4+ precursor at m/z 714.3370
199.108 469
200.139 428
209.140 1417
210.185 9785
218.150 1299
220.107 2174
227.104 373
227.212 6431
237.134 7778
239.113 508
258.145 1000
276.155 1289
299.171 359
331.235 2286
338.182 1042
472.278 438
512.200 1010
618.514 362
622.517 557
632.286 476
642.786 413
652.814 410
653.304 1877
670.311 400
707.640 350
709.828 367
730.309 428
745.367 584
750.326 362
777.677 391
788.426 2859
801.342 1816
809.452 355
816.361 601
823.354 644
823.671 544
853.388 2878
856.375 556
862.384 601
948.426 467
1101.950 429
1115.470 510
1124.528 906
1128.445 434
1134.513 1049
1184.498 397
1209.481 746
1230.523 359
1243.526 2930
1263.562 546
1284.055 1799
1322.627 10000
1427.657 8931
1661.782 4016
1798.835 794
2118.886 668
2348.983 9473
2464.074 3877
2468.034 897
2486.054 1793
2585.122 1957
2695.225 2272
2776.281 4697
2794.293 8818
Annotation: no assignments
Candidates, best first: unassigned
Measured neutral mass: 2853.319 Da

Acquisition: Sample organism: Homo sapiens. Conditions of this sample: material: cerebrospinal fluid. Proteolysis: trypsin. The instrument was Q Exactive. Multiply charged fragments may be listed at their singly charged m/z, since the data were charge-deconvoluted.